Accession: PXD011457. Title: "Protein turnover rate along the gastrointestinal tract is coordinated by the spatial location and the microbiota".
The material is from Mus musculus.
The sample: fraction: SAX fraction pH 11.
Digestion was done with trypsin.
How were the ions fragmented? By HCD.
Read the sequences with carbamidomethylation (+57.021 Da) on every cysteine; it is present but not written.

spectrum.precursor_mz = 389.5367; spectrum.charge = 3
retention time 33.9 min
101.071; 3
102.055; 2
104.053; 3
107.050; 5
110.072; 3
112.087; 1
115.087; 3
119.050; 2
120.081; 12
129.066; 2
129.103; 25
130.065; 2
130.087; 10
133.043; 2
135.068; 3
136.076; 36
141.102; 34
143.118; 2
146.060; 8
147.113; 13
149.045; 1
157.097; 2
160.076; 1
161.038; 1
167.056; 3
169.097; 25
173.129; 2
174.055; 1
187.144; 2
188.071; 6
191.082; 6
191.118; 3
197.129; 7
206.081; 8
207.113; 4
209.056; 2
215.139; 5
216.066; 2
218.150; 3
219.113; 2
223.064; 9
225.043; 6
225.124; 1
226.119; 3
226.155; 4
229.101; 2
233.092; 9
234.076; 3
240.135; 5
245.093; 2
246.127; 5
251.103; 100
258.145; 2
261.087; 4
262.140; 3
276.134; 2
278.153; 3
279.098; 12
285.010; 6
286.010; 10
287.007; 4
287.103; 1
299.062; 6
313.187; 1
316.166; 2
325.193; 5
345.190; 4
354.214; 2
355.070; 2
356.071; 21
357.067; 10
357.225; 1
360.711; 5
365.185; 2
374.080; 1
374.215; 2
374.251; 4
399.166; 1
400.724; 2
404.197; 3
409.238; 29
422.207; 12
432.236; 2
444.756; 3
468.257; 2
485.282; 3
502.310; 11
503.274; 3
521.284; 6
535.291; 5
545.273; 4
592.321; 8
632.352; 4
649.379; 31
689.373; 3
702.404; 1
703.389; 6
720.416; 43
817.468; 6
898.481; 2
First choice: DYAPAFQRAK (prob. 99%)
Error: +0.2 ppm
Share of listed intensity explained: 63%
Bonds covered: 8 of 9
Order not shown by the fragments: D1-Y2
Explained peaks: 101.071 Imm-Q | 112.087 Imm-R-NH3 | 120.081 Imm-F | 129.103 y1-H2O | 130.087 y1-NH3 | 136.076 Imm-Y | 141.102 int AP-CO | 147.113 y1 | 169.097 int AP | 191.118 int AF-CO | 218.150 y2 | 219.113 int AF | 240.135 int APA | 251.103 a2 | 261.087 b2-H2O | 276.134 int FQ | 279.098 b2 | 316.166 int PAF | 325.193 y5++ | 357.225 y3-NH3 | 360.711 y6++ | 374.251 y3 | 400.724 y7-NH3++ | 409.238 y7++ | 432.236 int FQR | 444.756 y8++ | 485.282 y4-NH3 | 502.310 y4 | 503.274 int AFQR | 632.352 y5-NH3 | 649.379 y5 | 703.389 y6-NH3 | 720.416 y6 | 817.468 y7